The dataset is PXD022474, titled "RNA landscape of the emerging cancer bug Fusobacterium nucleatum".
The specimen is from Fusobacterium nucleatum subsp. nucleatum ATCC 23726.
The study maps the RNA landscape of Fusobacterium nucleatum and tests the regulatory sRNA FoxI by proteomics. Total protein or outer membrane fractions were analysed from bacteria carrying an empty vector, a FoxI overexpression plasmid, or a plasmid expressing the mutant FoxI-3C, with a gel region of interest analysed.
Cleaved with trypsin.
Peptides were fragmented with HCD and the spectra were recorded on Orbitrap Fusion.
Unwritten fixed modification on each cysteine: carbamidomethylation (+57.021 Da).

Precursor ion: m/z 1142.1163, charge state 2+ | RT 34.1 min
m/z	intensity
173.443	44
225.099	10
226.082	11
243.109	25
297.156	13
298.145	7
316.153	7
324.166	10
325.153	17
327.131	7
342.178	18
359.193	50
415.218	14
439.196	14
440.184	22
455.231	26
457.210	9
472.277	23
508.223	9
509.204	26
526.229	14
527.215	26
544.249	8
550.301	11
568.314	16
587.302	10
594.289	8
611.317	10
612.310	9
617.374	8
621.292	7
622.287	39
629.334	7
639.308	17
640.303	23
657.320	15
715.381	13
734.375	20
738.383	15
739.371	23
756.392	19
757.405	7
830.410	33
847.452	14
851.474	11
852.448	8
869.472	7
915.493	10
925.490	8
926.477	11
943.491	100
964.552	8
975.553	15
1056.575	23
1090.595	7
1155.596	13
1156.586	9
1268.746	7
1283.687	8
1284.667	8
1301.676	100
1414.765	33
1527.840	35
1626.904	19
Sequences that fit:
  QNVDSLVIIPNDKLFDLPDK: firm
Molecular formula: C103H167N25O33
Precursor mass error: +1.0 ppm
Intensity explained: 59%
Taxon: Fusobacterium nucleatum
Measured neutral mass: 2282.218 Da
Order taken from the database: Q1-N2, S5-L6, P10-N11, P18-K20
Identified fragments: b2-H2O at 225.099 | b2-NH3 at 226.082 | b2 at 243.109 | internal-DSL at 316.153 | b3-H2O at 324.166 | b3-NH3 at 325.153 | internal-PND at 327.131 | b3 at 342.178 | y3 at 359.193 | internal-VDSL at 415.218 | b4-H2O at 439.196 | b4-NH3 at 440.184 | b4 at 457.210 | y4 at 472.277 | b5-H2O at 526.229 | b5-NH3 at 527.215 | y5 at 587.302 | b6-H2O at 639.308 | b6-NH3 at 640.303 | b6 at 657.320 | internal-PNDKLF at 715.381 | y6 at 734.375 | b7-H2O at 738.383 | b7-NH3 at 739.371 | b7 at 756.392 | y7 at 847.452 | b8-H2O at 851.474 | b8-NH3 at 852.448 | b8 at 869.472 | b9-H2O at 964.552 | y8 at 975.553 | y9 at 1090.595 | y11-NH3 at 1284.667 | y11 at 1301.676 | y12 at 1414.765 | y13 at 1527.840 | y14 at 1626.904